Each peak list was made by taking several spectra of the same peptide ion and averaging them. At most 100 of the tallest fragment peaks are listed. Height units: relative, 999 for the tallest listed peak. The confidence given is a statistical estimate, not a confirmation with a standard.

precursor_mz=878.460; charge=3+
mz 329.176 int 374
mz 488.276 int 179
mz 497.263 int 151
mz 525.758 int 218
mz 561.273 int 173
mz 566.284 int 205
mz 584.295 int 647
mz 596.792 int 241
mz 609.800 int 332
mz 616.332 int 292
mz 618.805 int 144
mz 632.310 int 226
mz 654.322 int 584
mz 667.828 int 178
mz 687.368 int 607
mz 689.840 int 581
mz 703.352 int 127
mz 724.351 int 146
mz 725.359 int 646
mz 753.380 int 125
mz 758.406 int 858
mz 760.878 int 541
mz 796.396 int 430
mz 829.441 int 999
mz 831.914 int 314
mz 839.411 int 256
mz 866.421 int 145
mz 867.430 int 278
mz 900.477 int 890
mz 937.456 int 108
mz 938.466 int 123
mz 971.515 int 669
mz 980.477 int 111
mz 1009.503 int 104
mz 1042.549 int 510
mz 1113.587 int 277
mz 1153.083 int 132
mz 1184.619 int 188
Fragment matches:
488.28: y5+
616.33: y6+ +Q
687.37: y7+ +A
758.41: y8+ +A
829.44: y9+ +A
900.48: y10+ +A
971.52: y11+ +A
1042.55: y12+ +A
1113.59: y13+ +A
1184.62: y14+ +A
1153.08: y28++
329.18: b4+
497.26: b6+ +PA
584.30: b7+ +S
839.41: b10+ +PAS
566.28: b7-H2O+
Best match: ASVAPASPASPAASAAAAAAAAAAAAQQAAAK
Chance of being right: 90%
Elemental formula: C111H185N35O39
Intensity explained: 55%

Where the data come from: Organism: Zea mays. Fragmentation was carried out by CID.